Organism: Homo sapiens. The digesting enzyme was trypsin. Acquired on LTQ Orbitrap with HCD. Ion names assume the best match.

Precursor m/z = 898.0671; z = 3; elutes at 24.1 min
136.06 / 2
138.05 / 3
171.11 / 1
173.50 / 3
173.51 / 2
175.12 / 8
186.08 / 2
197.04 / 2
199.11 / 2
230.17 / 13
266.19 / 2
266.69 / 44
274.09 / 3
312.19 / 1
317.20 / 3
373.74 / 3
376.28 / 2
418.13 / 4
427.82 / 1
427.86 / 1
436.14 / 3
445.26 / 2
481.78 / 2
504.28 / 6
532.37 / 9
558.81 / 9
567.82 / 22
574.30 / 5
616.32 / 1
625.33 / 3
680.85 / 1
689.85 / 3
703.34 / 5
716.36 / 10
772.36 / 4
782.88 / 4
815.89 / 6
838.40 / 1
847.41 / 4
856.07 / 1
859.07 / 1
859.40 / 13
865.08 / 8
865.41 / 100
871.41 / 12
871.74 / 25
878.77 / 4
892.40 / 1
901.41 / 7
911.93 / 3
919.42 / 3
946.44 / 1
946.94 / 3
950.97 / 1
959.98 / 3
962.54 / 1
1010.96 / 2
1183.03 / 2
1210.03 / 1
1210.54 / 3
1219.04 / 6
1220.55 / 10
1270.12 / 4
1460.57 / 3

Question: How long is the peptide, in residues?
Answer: The peptide has 19 residues.

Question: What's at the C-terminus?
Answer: Arginine, i.e. R.

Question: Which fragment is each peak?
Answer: 175.12 [y1 +R], 532.37 [y2 +K(tmt)], 266.69 [y2^2+], 373.74 [y4^2+ +VD], 962.54 [y6 +SE], 481.78 [y6^2+], 567.82 [y8^2+ +AT], 625.33 [y9^2+ +D], 689.85 [y10^2+ +E], 782.88 [y12^2+ +GE], 847.41 [y13^2+ +E], 911.93 [y14^2+ +E], 317.20 [b1 +(tmt)-S], 445.26 [b2 +Q], 574.30 [b3 +E], 703.34 [b4 +E], 558.81 [y8-H2O^2+], 616.32 [y9-H2O^2+], 680.85 [y10-H2O^2+], 838.40 [y13-H2O^2+], 946.44 [y15-H3PO4^2+], 1010.96 [y16-H3PO4^2+], 772.36 [b5-H3PO4], 901.41 [b6-H3PO4], 1460.57 [b11-H3PO4], 1210.54 [b18-H3PO4^2+], 865.41 [precursor-H3PO4^3+], 230.17 [cleaved tag]

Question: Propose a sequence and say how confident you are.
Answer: (tmt)-SQEES(ph)EEGEEDATSEVDK(tmt)R [good, 95%]

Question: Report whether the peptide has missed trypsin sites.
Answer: Cleavage did not occur after K18; the total is 1.

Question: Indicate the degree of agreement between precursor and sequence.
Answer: Calculated m/z 898.0673 implies an error of -0.3 ppm.

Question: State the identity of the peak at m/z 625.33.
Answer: The ion at m/z 625.33 is y9^2+, corresponding to the last 9 residues (DATSEVDKR), charge 2+.